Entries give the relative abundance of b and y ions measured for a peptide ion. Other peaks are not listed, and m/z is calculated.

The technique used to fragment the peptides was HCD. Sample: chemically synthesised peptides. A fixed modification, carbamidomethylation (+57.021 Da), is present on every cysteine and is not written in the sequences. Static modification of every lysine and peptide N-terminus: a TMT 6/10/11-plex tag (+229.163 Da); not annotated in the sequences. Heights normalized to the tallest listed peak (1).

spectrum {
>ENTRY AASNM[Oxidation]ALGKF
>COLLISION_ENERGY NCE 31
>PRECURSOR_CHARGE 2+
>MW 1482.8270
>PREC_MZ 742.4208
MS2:
301.207[0.857] <b1>
372.244[0.643] <b2>
459.276[0.393] <b3>
523.344[0.250] <y2>
573.319[0.500] <b4>
580.366[1.000] <y3>
659.881[0.643] <b9(2+)>
693.450[0.607] <y4>
720.355[0.143] <b5>
764.487[0.679] <y5>
791.392[0.179] <b6>
904.476[0.179] <b7>
911.522[0.071] <y6>
1025.565[0.107] <y7>
1112.597[0.143] <y8>
1183.634[0.143] <y9>
}

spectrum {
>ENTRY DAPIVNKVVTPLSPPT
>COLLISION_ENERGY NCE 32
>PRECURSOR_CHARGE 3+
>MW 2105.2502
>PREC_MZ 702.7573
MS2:
120.066[0.025] <y1>
217.118[0.275] <y2>
314.171[1.000] <y3>
401.203[0.075] <y4>
416.234[0.050] <b2>
598.874[0.075] <b7(2+)>
611.340[0.075] <y6>
648.408[0.300] <b8(2+)>
697.942[0.375] <b9(2+)>
748.466[0.625] <b10(2+)>
853.534[0.325] <b12(2+)>
897.050[0.725] <b13(2+)>
}

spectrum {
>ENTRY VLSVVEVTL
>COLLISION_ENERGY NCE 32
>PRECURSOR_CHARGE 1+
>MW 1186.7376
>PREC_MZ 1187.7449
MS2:
233.150[0.010] <y2>
329.239[0.310] <b1>
442.323[0.300] <b2>
529.355[0.520] <b3>
628.423[0.600] <b4>
727.492[0.550] <b5>
856.534[1.000] <b6>
955.603[0.440] <b7>
1056.650[0.150] <b8>
}

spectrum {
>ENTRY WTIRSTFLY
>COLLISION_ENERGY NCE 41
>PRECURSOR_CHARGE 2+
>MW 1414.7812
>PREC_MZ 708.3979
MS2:
182.081[0.280] <y1>
295.165[0.210] <y2>
393.745[0.330] <b4(2+)>
416.250[0.560] <b1>
487.785[0.120] <b6(2+)>
517.297[1.000] <b2>
561.319[0.280] <b7(2+)>
630.381[0.690] <b3>
786.414[0.130] <y6>
899.499[0.120] <y7>
974.562[0.070] <b6>
1000.546[0.410] <y8>
}

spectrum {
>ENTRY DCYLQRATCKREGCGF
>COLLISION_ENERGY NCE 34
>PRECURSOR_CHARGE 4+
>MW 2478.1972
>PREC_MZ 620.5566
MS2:
166.086[0.444] <y1>
223.108[0.278] <y2>
345.197[0.556] <b1>
383.138[0.056] <y3>
505.228[1.000] <b2>
533.271[0.278] <b6(2+)>
541.784[0.056] <y7(2+)>
566.950[0.056] <y12(3+)>
568.790[0.111] <b7(2+)>
585.641[0.222] <b10(3+)>
604.645[0.111] <y13(3+)>
619.313[0.111] <b8(2+)>
621.800[0.111] <y8(2+)>
659.000[0.111] <y14(3+)>
668.291[1.000] <b3>
672.324[0.333] <y9(2+)>
699.696[0.111] <b13(3+)>
707.842[0.722] <y10(2+)>
712.343[0.944] <y15(3+)>
781.375[0.389] <b4>
909.434[0.111] <b5>
}

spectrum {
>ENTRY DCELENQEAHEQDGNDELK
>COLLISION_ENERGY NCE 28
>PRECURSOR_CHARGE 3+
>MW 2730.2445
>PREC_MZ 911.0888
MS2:
345.197[0.200] <b1>
376.276[0.200] <y1>
489.360[0.200] <y2>
618.402[0.400] <y3>
707.344[0.600] <y10(2+)>
728.322[0.600] <b10(2+)>
742.863[0.600] <y11(2+)>
747.354[0.200] <b4>
792.844[1.000] <b11(2+)>
856.873[0.400] <b12(2+)>
876.397[0.400] <b5>
904.494[0.600] <y6>
914.386[0.800] <b13(2+)>
1019.521[0.200] <y7>
1057.432[0.200] <b16(2+)>
1147.579[0.400] <y8>
1247.541[0.400] <b8>
1276.622[0.400] <y9>
1318.578[0.400] <b9>
}

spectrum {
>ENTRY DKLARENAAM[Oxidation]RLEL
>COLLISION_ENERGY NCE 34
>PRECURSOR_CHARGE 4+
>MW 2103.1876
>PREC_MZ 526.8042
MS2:
132.102[0.800] <y1>
345.197[0.600] <b1>
348.231[0.600] <b5(3+)>
351.731[0.400] <b2(2+)>
391.245[0.400] <b6(3+)>
408.273[0.600] <b3(2+)>
429.259[0.600] <b7(3+)>
443.792[1.000] <b4(2+)>
476.617[1.000] <b9(3+)>
525.629[0.600] <b10(3+)>
530.330[0.400] <y4>
586.364[0.400] <b6(2+)>
587.340[0.400] <y13(3+)>
643.385[1.000] <b7(2+)>
677.365[0.200] <y5>
748.402[0.200] <y6>
}

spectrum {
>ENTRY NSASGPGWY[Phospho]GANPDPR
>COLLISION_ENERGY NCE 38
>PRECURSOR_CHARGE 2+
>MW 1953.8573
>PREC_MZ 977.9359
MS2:
175.119[0.160] <y1>
272.172[1.000] <y2>
344.213[0.060] <b1>
431.245[0.050] <b2>
502.282[0.060] <b3>
589.314[0.060] <b4>
646.336[0.060] <b5>
800.410[0.030] <b7>
986.489[0.020] <b8>
1229.519[0.010] <b9>
1286.540[0.010] <b10>
1471.620[0.010] <b12>
1683.700[0.020] <b14>
}

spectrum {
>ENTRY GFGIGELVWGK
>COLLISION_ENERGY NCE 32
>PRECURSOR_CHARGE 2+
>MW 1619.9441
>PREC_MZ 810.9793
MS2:
287.192[0.200] <b1>
376.276[0.200] <y1>
433.297[0.600] <y2>
434.260[0.200] <b2>
491.282[0.200] <b3>
604.366[0.400] <b4>
619.377[1.000] <y3>
718.445[0.400] <y4>
790.430[0.600] <b6>
831.529[0.200] <y5>
903.514[0.400] <b7>
1002.582[0.600] <b8>
1017.593[0.400] <y7>
1188.661[0.200] <b9>
}

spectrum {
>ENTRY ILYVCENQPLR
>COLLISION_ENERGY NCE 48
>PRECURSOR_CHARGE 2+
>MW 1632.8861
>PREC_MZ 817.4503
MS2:
175.119[0.760] <y1>
288.203[0.030] <y2>
343.254[1.000] <b1>
385.256[0.270] <y3>
456.338[0.880] <b2>
513.314[0.050] <y4>
619.402[0.790] <b3>
627.357[0.160] <y5>
718.470[0.320] <b4>
756.400[0.070] <y6>
878.501[0.070] <b5>
916.431[0.090] <y7>
1178.562[0.050] <y9>
1291.646[0.050] <y10>
}

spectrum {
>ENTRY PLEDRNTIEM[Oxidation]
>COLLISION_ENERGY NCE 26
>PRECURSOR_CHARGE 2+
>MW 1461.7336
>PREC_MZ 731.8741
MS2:
166.053[0.180] <y1>
295.096[0.100] <y2>
420.742[0.060] <b5(2+)>
440.307[0.060] <b2>
477.764[0.070] <b6(2+)>
528.288[0.090] <b7(2+)>
569.350[0.190] <b3>
584.830[0.180] <b8(2+)>
649.351[1.000] <b9(2+)>
684.377[0.450] <b4>
779.372[0.290] <y6>
894.399[0.180] <y7>
1023.441[0.040] <y8>
1168.652[0.090] <b8>
1297.695[0.080] <b9>
}

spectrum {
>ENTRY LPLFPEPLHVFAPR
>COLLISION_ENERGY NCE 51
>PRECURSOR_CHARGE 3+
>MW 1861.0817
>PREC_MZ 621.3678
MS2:
175.119[0.130] <y1>
272.172[0.140] <y2>
343.209[0.070] <y3>
343.254[1.000] <b1>
363.706[0.030] <y6(2+)>
440.307[0.290] <b2>
490.277[0.260] <y4>
553.391[0.540] <b3>
589.346[0.210] <y5>
700.460[0.210] <b4>
726.405[0.090] <y6>
839.489[0.020] <y7>
926.555[0.030] <b6>
936.541[0.060] <y8>
1162.637[0.010] <y10>
}

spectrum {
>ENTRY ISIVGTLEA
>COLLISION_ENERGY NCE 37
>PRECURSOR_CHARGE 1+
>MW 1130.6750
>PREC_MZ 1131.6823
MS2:
343.254[0.420] <b1>
430.286[1.000] <b2>
543.370[0.640] <b3>
642.439[0.310] <b4>
699.460[0.240] <b5>
800.508[0.200] <b6>
913.592[0.050] <b7>
1042.635[0.050] <b8>
}